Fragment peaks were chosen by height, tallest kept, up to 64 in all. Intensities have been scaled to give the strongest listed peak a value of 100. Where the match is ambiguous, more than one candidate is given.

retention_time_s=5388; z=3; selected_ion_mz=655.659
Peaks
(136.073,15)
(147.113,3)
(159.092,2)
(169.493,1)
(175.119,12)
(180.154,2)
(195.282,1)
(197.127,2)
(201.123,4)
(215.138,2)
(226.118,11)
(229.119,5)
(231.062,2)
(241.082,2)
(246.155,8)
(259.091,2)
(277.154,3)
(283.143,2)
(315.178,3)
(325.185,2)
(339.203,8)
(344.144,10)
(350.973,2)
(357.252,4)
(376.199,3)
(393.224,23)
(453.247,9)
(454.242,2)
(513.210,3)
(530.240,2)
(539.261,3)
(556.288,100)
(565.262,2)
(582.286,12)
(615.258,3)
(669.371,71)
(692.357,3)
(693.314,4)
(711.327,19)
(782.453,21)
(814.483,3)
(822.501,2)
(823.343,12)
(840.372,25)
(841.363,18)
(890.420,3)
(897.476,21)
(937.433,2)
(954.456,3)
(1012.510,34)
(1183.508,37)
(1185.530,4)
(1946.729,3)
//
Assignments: 175.119 is y1; 246.155 is y2; 393.224 is y3; 556.288 is y4; 669.371 is y5; 782.453 is y6; 897.476 is y7; 1012.510 is y8; 226.118 is b2; 339.203 is b3; 453.247 is b4; 582.286 is b5; 711.327 is b6; 840.372 is b7; 1183.508 is b10; 376.199 is y3-NH3; 539.261 is y4-NH3; 565.262 is b5-NH3; 693.314 is b6-H2O; 823.343 is b7-NH3; 201.123 is int ID-CO; 229.119 is int ID; 231.062 is int DD; 241.082 is int EE-H2O; 259.091 is int EE; 277.154 is int IY; 344.144 is int IDD; 136.073 is imm(Y)
Likeliest peptide: PQLNEEEIDDLIYFAR - near certain
PTMs: none
Formula: C88H133N21O30
Bond coverage: 14 of 15
Protein: Uncharacterized protein (SMACR_03195, A0A8S9A3F4)
Residues: 3-18
Observed mass: 1963.955 Da
Residues whose order the peaks leave open: P1-Q2

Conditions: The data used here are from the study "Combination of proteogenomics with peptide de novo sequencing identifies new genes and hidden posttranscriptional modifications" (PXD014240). Species: Sordaria macrospora. Sample details: strain: R19027 (wild type); genotype: wild type; genome: PRJNA391581; material: mycelium; time: 7 days; medium: BMM liquid medium; method: trypsin digestion, pH 8. The peptides come from proteins digested with trypsin.